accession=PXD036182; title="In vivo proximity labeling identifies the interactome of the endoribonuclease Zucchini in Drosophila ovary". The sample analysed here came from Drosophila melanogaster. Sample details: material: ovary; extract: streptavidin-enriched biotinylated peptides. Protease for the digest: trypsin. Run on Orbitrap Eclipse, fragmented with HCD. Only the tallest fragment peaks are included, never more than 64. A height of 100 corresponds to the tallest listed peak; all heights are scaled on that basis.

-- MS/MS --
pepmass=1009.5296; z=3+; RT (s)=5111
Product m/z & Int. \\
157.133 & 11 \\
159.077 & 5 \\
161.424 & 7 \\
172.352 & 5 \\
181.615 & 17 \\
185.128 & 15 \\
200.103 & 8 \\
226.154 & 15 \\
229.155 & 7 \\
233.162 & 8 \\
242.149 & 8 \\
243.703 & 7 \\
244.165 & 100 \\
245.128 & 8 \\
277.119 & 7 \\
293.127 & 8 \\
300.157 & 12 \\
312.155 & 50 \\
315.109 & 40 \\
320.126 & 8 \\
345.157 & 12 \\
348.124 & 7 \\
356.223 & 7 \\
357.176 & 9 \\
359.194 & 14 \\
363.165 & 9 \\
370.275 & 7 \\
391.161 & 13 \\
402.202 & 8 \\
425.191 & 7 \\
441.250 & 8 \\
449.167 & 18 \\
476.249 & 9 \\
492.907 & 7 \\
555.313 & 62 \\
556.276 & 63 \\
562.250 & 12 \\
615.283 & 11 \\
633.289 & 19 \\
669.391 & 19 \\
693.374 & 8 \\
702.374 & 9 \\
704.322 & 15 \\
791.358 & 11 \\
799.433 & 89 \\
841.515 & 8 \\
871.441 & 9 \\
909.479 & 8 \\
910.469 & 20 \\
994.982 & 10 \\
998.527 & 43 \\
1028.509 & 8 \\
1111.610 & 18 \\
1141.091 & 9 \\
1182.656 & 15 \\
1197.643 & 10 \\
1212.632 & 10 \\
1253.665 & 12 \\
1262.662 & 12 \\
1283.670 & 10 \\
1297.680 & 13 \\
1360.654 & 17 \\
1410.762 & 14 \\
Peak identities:
- a2, 157.133
- b2, 185.128
- internal-AQ, 200.103
- y2-H2O, 226.154
- internal-QL, 242.149
- y2, 244.165
- internal-PF, 245.128
- internal-FE, 277.119
- b3, 300.157
- internal-PVD, 312.155
- internal-DGF, 320.126
- internal-C[Carbamidomethyl]AI, 345.157
- b4, 357.176
- y3, 359.194
- internal-ADGF, 391.161
- internal-PFPV, 441.250
- internal-DGFE, 449.167
- y5, 555.313
- internal-PFPVD, 556.276
- b6-H2O, 615.283
- b6, 633.289
- y6, 702.374
- y7, 799.433
- y8-H2O, 909.479
- y8-NH3, 910.469
- y9, 998.527
- y10, 1111.610
- y21++, 1141.091
- y11, 1182.656
- y22++, 1197.643
- y23-NH3++, 1253.665
- y12, 1297.680
- b13, 1360.654
- y13, 1410.762
Plausible peptides: {"IADGFELAAQC[Carbamidomethyl]AIKQLDAIAQPFPVDPK": 0.99}
Modified residues: carbamidomethylation on C11
Theoretical neutral mass: 3025.5583 Da
Mass error: +2.9 ppm
Explained intensity: 72%
Bond coverage: 16 of 27
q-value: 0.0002